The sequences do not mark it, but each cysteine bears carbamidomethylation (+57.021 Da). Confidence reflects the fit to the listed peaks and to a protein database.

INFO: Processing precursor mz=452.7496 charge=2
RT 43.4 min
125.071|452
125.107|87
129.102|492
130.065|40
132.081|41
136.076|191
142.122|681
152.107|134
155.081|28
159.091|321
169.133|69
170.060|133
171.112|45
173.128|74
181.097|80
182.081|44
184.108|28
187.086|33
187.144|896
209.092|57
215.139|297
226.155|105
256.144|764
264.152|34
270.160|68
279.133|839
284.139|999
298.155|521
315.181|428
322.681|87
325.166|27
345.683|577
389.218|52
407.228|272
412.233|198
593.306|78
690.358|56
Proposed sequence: ITPWKPY
P(correct): 98%
Close rivals: none found
Mods: none; Elemental formula: C46H65N9O10; Theoretical neutral mass: 903.4854 Da; Precursor error: -0.9 ppm; Backbone bonds with an ion: 5 of 6; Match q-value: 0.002; Specificity: one end was not made by the enzyme; Order taken from the database: I1-T2
Annotated peaks: y1 (182.081) | y2 (279.133) | y3 (407.228) | y4 (593.306) | y5 (690.358) | y5++ (345.683) | b2 (215.139) | y3-H2O (389.218) | a2 (187.144) | PWK internal (412.233) | immonium Y (136.076) | immonium W (159.091)

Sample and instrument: Sample species: Mus musculus. The sample: strain: CD1; material: plasma; extract: heparin-bound fraction; health: normal pancreas. Proteolysis: trypsin. Data acquired on Q Exactive.